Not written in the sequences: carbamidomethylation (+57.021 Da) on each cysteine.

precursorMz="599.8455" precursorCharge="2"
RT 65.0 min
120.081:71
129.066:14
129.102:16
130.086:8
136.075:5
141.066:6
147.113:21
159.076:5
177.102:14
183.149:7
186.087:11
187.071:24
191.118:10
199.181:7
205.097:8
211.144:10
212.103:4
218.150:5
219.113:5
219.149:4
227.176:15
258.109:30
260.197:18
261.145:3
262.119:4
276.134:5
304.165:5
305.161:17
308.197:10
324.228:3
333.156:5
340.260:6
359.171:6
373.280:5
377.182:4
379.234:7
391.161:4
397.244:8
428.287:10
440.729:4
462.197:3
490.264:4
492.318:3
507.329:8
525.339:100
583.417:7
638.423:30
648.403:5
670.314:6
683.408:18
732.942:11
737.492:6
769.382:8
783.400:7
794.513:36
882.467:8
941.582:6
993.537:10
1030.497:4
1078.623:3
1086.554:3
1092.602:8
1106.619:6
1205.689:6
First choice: ADAFGVLPPIAK
Estimated confidence: high
Also possible: none close
Mods: none; Calculated monoisotopic mass: 1197.6758 Da; Precursor error: +0.6 ppm; Cleavages seen: 9 of 11; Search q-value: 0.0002; Termini: one end was not made by the enzyme; Residues whose order the peaks leave open: A1-D2, P9-I10
Matched peaks:
mz,ion
120.081,Imm-F
129.102,y1-H2O
130.086,y1-NH3
147.113,y1
159.076,a2
177.102,int(FG-CO)
183.149,int(LP-CO)
187.071,b2
191.118,int(AF-CO)
205.097,int(FG)
211.144,int(LP)
218.150,y2
219.113,int(AF)
258.109,b3
276.134,int(AFG)
304.165,int(FGV)
308.197,int(LPP)
379.234,int(PPIA)
391.161,int(DAFG)
428.287,y4
462.197,b5
525.339,y5
638.423,y6
737.492,y7
794.513,y8
941.582,y9

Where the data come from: Proteins were digested with trypsin. Fragmentation by HCD; spectra measured on Orbitrap Exploris 480.